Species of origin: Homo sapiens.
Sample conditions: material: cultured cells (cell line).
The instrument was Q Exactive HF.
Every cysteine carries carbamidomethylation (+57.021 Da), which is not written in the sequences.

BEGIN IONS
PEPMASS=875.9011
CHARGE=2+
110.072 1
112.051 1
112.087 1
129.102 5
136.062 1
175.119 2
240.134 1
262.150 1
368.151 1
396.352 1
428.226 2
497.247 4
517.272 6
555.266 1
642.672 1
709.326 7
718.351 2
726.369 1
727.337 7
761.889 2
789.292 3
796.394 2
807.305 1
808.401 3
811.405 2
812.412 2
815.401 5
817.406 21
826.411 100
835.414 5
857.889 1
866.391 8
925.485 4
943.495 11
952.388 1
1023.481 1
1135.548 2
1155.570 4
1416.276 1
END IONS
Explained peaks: none
Top candidate: no reliable match